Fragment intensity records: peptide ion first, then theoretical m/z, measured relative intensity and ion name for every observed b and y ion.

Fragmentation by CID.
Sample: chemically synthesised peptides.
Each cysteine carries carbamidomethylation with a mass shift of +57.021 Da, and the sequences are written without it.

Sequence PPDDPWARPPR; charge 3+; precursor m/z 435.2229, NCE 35
(175.1190, 5) (y1+)
(185.1159, 1) (y3++)
(195.1128, 1) (b2+)
(263.1664, 1) (y4++)
(272.1717, 1) (y2+)
(298.6850, 2) (y5++)
(310.1397, 3) (b3+)
(369.2245, 10) (y3+)
(391.7246, 5) (y6++)
(425.1667, 100) (b4+)
(440.2510, 34) (y7++)
(468.2221, 2) (b8++)
(497.7645, 18) (y8++)
(516.7485, 1) (b9++)
(522.2195, 1) (b5+)
(525.3256, 1) (y4+)
(555.2780, 9) (y9++)
(565.2749, 1) (b10++)
(596.3627, 2) (y5+)
(603.8044, 97) (y10++)
(708.2988, 1) (b6+)
(779.3359, 1) (b7+)
(782.4420, 1) (y6+)
(879.4948, 1) (y7+)

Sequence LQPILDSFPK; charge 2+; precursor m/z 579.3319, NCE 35
(242.1499, 27) (b2+)
(244.1656, 1) (y2+)
(297.1501, 1) (y5++)
(339.2027, 1) (b3+)
(353.6921, 1) (y6++)
(391.2340, 1) (y3+)
(410.2342, 1) (y7++)
(452.2867, 1) (b4+)
(458.7606, 28) (y8++)
(478.2660, 2) (y4+)
(522.7899, 2) (y9++)
(593.2930, 1) (y5+)
(680.3978, 1) (b6+)
(706.3770, 2) (y6+)
(767.4298, 1) (b7+)
(819.4611, 1) (y7+)
(914.4982, 1) (b8+)
(916.5139, 100) (y8+)
(1011.5510, 1) (b9+)
(1044.5724, 1) (y9+)

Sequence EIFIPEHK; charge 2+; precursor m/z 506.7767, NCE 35
(147.1128, 5) (y1+)
(243.1339, 20) (b2+)
(284.1717, 25) (y2+)
(312.1792, 4) (y5++)
(385.7134, 25) (y6++)
(390.2024, 30) (b3+)
(413.2143, 5) (y3+)
(442.2554, 20) (y7++)
(503.2864, 1) (b4+)
(510.2671, 27) (y4+)
(600.3392, 1) (b5+)
(623.3511, 29) (y5+)
(729.3818, 3) (b6+)
(770.4196, 100) (y6+)
(866.4407, 15) (b7+)
(883.5036, 5) (y7+)

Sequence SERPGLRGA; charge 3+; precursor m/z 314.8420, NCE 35
(90.0550, 1) (y1+)
(147.0764, 1) (y2+)
(187.0951, 2) (b3++)
(208.6344, 1) (y4++)
(217.0819, 12) (b2+)
(235.6215, 1) (b4++)
(237.1452, 5) (y5++)
(264.1323, 2) (b5++)
(285.6715, 14) (y6++)
(303.1775, 8) (y3+)
(320.6743, 1) (b6++)
(363.7221, 100) (y7++)
(373.1830, 4) (b3+)
(398.7249, 1) (b7++)
(416.2616, 3) (y4+)
(427.2356, 1) (b8++)
(428.2434, 50) (y8++)
(473.2831, 4) (y5+)
(527.2573, 1) (b5+)
(570.3358, 2) (y6+)
(640.3413, 1) (b6+)

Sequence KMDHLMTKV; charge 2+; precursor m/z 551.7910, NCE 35
(246.1812, 7) (y2+)
(260.1427, 2) (b2+)
(296.1804, 1) (y5++)
(313.1600, 1) (b5++)
(347.2289, 9) (y3+)
(364.7098, 1) (y6++)
(375.1697, 16) (b3+)
(422.2233, 2) (y7++)
(429.2040, 3) (b7++)
(478.2694, 12) (y4+)
(487.7435, 6) (y8++)
(493.2515, 100) (b8++)
(512.2286, 8) (b4+)
(591.3535, 6) (y5+)
(625.3126, 12) (b5+)
(728.4124, 21) (y6+)
(756.3531, 19) (b6+)
(843.4393, 8) (y7+)
(857.4008, 25) (b7+)
(974.4798, 15) (y8+)
(985.4958, 2) (b8+)

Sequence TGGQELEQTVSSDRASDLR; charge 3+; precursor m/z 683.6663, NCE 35
(202.1186, 1) (y3++)
(216.0979, 1) (b3+)
(281.1532, 1) (y5++)
(288.2030, 44) (y2+)
(344.1565, 7) (b4+)
(359.2037, 2) (y6++)
(403.2299, 1) (y3+)
(416.7172, 1) (y7++)
(460.2332, 5) (y8++)
(473.1991, 7) (b5+)
(490.2620, 1) (y4+)
(503.7492, 16) (y9++)
(553.2834, 10) (y10++)
(561.2991, 1) (y5+)
(586.2831, 7) (b6+)
(603.8073, 15) (y11++)
(667.8366, 22) (y12++)
(715.3257, 4) (b7+)
(717.4002, 2) (y6+)
(732.3578, 81) (y13++)
(744.8499, 2) (b14++)
(780.3685, 4) (b15++)
(788.8999, 91) (y14++)
(832.4272, 1) (y7+)
(843.3843, 4) (b8+)
(853.4212, 100) (y15++)
(881.3979, 91) (b17++)
(917.4505, 8) (y16++)
(919.4592, 6) (y8+)
(937.9399, 4) (b18++)
(944.4319, 2) (b9+)
(945.9612, 32) (y17++)
(1006.4912, 1) (y9+)
(1043.5004, 4) (b10+)
(1105.5596, 1) (y10+)
(1130.5323, 1) (b11+)
(1206.6073, 1) (y11+)
(1332.5914, 1) (b13+)
(1334.6659, 1) (y12+)

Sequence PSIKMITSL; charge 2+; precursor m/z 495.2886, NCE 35
(185.0921, 14) (b2+)
(213.6392, 1) (b4++)
(219.1339, 53) (y2+)
(279.1594, 4) (b5++)
(298.1761, 8) (b3+)
(320.1816, 29) (y3+)
(335.7014, 2) (b6++)
(386.2253, 11) (b7++)
(403.2462, 3) (y7++)
(426.2711, 26) (b4+)
(429.7413, 100) (b8++)
(433.2657, 8) (y4+)
(446.7622, 2) (y8++)
(557.3116, 14) (b5+)
(564.3062, 9) (y5+)
(670.3956, 71) (b6+)
(692.4011, 31) (y6+)
(771.4433, 76) (b7+)
(805.4852, 48) (y7+)
(858.4753, 43) (b8+)
(892.5172, 33) (y8+)

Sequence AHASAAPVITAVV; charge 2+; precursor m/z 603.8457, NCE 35
(209.1033, 1) (b2+)
(217.1547, 2) (y2+)
(255.1270, 1) (b6++)
(280.1404, 1) (b3+)
(288.1918, 1) (y3+)
(303.6534, 1) (b7++)
(353.1876, 1) (b8++)
(367.1725, 1) (b4+)
(389.2395, 1) (y4+)
(409.7296, 1) (b9++)
(438.2096, 1) (b5+)
(460.2534, 2) (b10++)
(495.7720, 23) (b11++)
(502.3235, 1) (y5+)
(545.3062, 100) (b12++)
(568.3271, 1) (y12++)
(698.4447, 2) (y7+)
(705.3679, 1) (b8+)
(769.4818, 1) (y8+)
(818.4519, 4) (b9+)
(840.5189, 1) (y9+)
(919.4996, 1) (b10+)
(927.5510, 1) (y10+)
(990.5367, 8) (b11+)
(998.5881, 1) (y11+)
(1089.6051, 1) (b12+)

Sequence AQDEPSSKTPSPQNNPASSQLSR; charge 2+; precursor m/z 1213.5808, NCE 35
(375.2350, 1) (y3+)
(444.1725, 1) (b4+)
(503.2936, 1) (y4+)
(541.2253, 1) (b5+)
(590.3256, 4) (y5+)
(613.2884, 1) (b12++)
(628.2573, 1) (b6+)
(649.8260, 2) (y12++)
(677.3177, 7) (b13++)
(677.3577, 7) (y6+)
(715.2893, 2) (b7+)
(734.3392, 1) (b14++)
(748.3948, 2) (y7+)
(791.3606, 1) (b15++)
(792.3923, 1) (y15++)
(843.3843, 7) (b8+)
(845.4476, 30) (y8+)
(856.4398, 2) (y16++)
(943.4717, 3) (y18++)
(944.4319, 26) (b9+)
(959.4905, 10) (y9+)
(962.4376, 1) (b19++)
(991.9982, 48) (y19++)
(1041.4847, 1) (b10+)
(1056.5194, 41) (y20++)
(1073.5334, 9) (y10+)
(1083.0089, 1) (b21++)
(1114.0330, 6) (y21++)
(1128.5167, 9) (b11+)
(1201.5920, 1) (y11+)
(1298.6448, 34) (y12+)
(1353.6281, 2) (b13+)
(1385.6768, 5) (y13+)
(1467.6710, 3) (b14+)
(1482.7295, 100) (y14+)
(1581.7140, 7) (b15+)
(1583.7772, 42) (y15+)
(1678.7667, 1) (b16+)
(1711.8722, 5) (y16+)
(1749.8038, 3) (b17+)
(1798.9042, 4) (y17+)
(1836.8358, 1) (b18+)
(1885.9363, 1) (y18+)
(1923.8679, 1) (b19+)
(1982.9890, 2) (y19+)

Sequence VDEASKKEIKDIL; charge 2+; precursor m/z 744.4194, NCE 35
(215.1026, 1) (b2+)
(245.1860, 2) (y2+)
(315.6583, 1) (b6++)
(344.1452, 2) (b3+)
(360.2129, 1) (y3+)
(415.1823, 2) (b4+)
(444.2271, 2) (b8++)
(488.3079, 6) (y4+)
(493.8159, 1) (y8++)
(500.7691, 1) (b9++)
(502.2144, 2) (b5+)
(537.3319, 1) (y9++)
(564.8166, 25) (b10++)
(572.8505, 6) (y10++)
(601.3920, 5) (y5+)
(622.3301, 20) (b11++)
(630.3093, 2) (b6+)
(637.3718, 34) (y11++)
(678.8721, 100) (b12++)
(694.8852, 6) (y12++)
(730.4345, 2) (y6+)
(758.4043, 2) (b7+)
(858.5295, 8) (y7+)
(887.4469, 6) (b8+)
(986.6245, 4) (y8+)
(1000.5309, 12) (b9+)
(1073.6565, 5) (y9+)
(1128.6259, 5) (b10+)
(1144.6936, 2) (y10+)
(1243.6528, 3) (b11+)
(1273.7362, 1) (y11+)
(1356.7369, 1) (b12+)
(1388.7632, 1) (y12+)

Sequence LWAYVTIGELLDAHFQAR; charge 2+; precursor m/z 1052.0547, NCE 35
(300.1707, 2) (b2+)
(371.2078, 4) (b3+)
(374.2146, 6) (y3+)
(521.2831, 15) (y4+)
(534.2711, 5) (b4+)
(600.3120, 3) (y10++)
(633.3395, 7) (b5+)
(658.3420, 30) (y5+)
(685.3647, 2) (y12++)
(729.3791, 49) (y6+)
(734.3872, 7) (b6+)
(735.8886, 7) (y13++)
(785.4229, 14) (y14++)
(844.4060, 43) (y7+)
(847.4713, 11) (b7+)
(865.4510, 2) (b15++)
(866.9545, 10) (y15++)
(902.4730, 32) (y16++)
(904.4927, 6) (b8+)
(929.4803, 2) (b16++)
(957.4901, 50) (y8+)
(995.5127, 7) (y17++)
(1033.5353, 14) (b9+)
(1070.5741, 27) (y9+)
(1146.6194, 7) (b10+)
(1199.6167, 18) (y10+)
(1256.6382, 100) (y11+)
(1259.7035, 8) (b11+)
(1369.7223, 25) (y12+)
(1374.7303, 6) (b12+)
(1445.7675, 2) (b13+)
(1470.7699, 50) (y13+)
(1569.8384, 9) (y14+)
(1582.8264, 10) (b14+)
(1729.8948, 5) (b15+)
(1732.9017, 2) (y15+)
(1803.9388, 1) (y16+)
(1857.9534, 3) (b16+)
(1928.9905, 5) (b17+)

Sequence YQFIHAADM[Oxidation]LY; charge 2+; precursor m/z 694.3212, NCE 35
(292.1292, 14) (b2+)
(295.1652, 14) (y2+)
(345.1739, 1) (b5++)
(416.2110, 1) (b7++)
(418.6840, 1) (y7++)
(439.1976, 6) (b3+)
(442.2006, 6) (y3+)
(473.7245, 4) (b8++)
(475.2260, 1) (y8++)
(547.2422, 100) (b9++)
(548.7603, 2) (y9++)
(552.2817, 4) (b4+)
(557.2276, 10) (y4+)
(603.7842, 64) (b10++)
(612.7896, 6) (y10++)
(628.2647, 6) (y5+)
(689.3406, 1) (b5+)
(699.3018, 1) (y6+)
(760.3777, 5) (b6+)
(831.4148, 17) (b7+)
(836.3607, 12) (y7+)
(946.4418, 16) (b8+)
(949.4448, 7) (y8+)
(1093.4772, 43) (b9+)
(1096.5132, 28) (y9+)
(1206.5612, 10) (b10+)
(1224.5718, 1) (y10+)

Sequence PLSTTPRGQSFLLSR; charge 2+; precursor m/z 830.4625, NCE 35
(262.1510, 7) (y2+)
(298.1761, 15) (b3+)
(375.2350, 11) (y3+)
(377.2163, 2) (b7++)
(399.2238, 6) (b4+)
(454.2534, 6) (y8++)
(469.7563, 6) (b9++)
(488.3191, 12) (y4+)
(500.2715, 11) (b5+)
(513.2723, 3) (b10++)
(580.8304, 71) (y10++)
(586.8066, 13) (b11++)
(597.3243, 7) (b6+)
(631.3542, 36) (y11++)
(635.3875, 21) (y5+)
(643.3486, 14) (b12++)
(681.8781, 23) (y12++)
(722.4196, 27) (y6+)
(725.3940, 49) (y13++)
(743.4066, 11) (b14++)
(753.4254, 43) (b7+)
(781.9361, 25) (y14++)
(810.4468, 32) (b8+)
(850.4781, 7) (y7+)
(907.4996, 100) (y8+)
(938.5054, 18) (b9+)
(1025.5375, 12) (b10+)
(1063.6007, 1) (y9+)
(1160.6534, 13) (y10+)
(1172.6058, 27) (b11+)
(1261.7012, 2) (y11+)
(1285.6899, 46) (b12+)
(1362.7488, 2) (y12+)
(1398.7739, 32) (b13+)
(1449.7809, 4) (y13+)
(1485.8060, 44) (b14+)
(1562.8649, 1) (y14+)